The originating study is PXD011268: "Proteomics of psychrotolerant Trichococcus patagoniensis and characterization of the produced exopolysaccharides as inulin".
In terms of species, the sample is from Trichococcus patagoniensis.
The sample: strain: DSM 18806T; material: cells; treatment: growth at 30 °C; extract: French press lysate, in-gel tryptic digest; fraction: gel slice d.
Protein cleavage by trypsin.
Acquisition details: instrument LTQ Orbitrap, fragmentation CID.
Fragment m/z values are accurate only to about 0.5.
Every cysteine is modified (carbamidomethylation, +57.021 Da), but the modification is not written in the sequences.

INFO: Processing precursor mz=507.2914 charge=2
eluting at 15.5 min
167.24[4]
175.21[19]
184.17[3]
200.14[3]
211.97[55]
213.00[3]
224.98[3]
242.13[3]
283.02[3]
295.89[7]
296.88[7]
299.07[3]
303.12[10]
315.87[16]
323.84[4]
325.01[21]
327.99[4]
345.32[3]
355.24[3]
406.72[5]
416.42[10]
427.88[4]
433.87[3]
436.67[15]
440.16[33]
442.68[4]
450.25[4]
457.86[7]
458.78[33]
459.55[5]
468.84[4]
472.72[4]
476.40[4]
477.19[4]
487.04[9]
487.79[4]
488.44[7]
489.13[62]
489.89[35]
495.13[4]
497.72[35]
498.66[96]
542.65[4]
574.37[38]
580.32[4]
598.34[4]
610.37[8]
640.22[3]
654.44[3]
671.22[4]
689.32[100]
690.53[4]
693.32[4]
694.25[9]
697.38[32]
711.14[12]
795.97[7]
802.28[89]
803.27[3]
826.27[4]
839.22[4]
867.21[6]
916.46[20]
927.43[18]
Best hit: PNIDSAIKR [99%]
Mods: none | Molecular formula: C43H76N14O14 | Precursor mass error: +1.7 ppm | Source protein: Small ribosomal subunit protein bS20 (rpsT, A0A2T5IRE7) | Residues: 2-10 | Neutral mass: 1012.568 Da
Interpreted peaks: 175.21 [y1] | 184.17 [a2] | 211.97 [b2] | 303.12 [y2] | 325.01 [b3] | 416.42 [y3] | 440.16 [b4] | 458.78 [y8^2] | 487.04 [y4] | 498.66 [p-H2O^2] | 574.37 [y5] | 580.32 [b6-H2O] | 598.34 [b6] | 671.22 [y6-H2O] | 689.32 [y6] | 693.32 [b7-H2O] | 694.25 [b7-NH3] | 711.14 [b7] | 802.28 [y7] | 803.27 [y7+i] | 916.46 [y8]